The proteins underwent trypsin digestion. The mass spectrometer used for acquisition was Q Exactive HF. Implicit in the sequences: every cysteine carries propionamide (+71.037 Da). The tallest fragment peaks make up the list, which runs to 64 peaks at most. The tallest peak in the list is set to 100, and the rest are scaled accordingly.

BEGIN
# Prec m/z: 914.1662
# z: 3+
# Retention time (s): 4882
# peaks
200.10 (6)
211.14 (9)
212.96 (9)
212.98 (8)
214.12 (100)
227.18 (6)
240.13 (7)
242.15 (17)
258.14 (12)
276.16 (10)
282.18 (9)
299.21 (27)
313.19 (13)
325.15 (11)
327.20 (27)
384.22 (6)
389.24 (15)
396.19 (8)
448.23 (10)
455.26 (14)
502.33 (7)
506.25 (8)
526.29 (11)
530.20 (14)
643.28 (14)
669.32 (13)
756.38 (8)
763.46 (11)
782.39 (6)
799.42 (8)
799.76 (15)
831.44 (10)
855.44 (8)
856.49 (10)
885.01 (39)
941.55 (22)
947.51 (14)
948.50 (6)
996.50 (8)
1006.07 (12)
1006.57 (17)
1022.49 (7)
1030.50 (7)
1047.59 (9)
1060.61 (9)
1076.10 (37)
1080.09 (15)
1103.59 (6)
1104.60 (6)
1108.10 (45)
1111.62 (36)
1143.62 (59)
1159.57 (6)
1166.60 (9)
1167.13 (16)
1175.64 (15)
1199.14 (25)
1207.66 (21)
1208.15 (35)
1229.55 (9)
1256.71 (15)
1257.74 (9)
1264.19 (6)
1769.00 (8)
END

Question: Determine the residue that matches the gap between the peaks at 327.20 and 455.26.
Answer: A difference of 128.06 is observed; it matches glutamine (Q), residue mass 128.06.

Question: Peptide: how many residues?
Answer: A total of 25 residues.

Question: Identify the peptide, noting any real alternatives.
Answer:
1) AAALQAGM(ox)EIGWLRPVIGPQYLLEK 99%

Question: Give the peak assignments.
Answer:
| m/z | ion |
|---|---|
| 200.10 | internal-QA |
| 214.12 | b3+ |
| 227.18 | internal-LL |
| 242.15 | internal-LQ |
| 258.14 | y2-H2O+ |
| 276.16 | y2+ |
| 299.21 | a4+ |
| 313.19 | internal-ALQ |
| 327.20 | b4+ |
| 384.22 | internal-AALQ |
| 389.24 | y3+ |
| 455.26 | b5+ |
| 502.33 | y4+ |
| 526.29 | b6+ |
| 763.46 | y13++ |
| 782.39 | b15-H2O++ |
| 856.49 | y14++ |
| 885.01 | y15++ |
| 941.55 | y16++ |
| 947.51 | y8+ |
| 1006.07 | y17++ |
| 1006.57 | y17++ M+1 |
| 1060.61 | y9+ |
| 1076.10 | y19-CH4SO++ |
| 1108.10 | y19++ |
| 1111.62 | y20-CH4SO++ |
| 1143.62 | y20++ |
| 1199.14 | y21-NH3++ |
| 1207.66 | y21++ |
| 1208.15 | y21++ M+1 |
| 1256.71 | y11+ |
| 1264.19 | y22++ |
| 1769.00 | y15+ |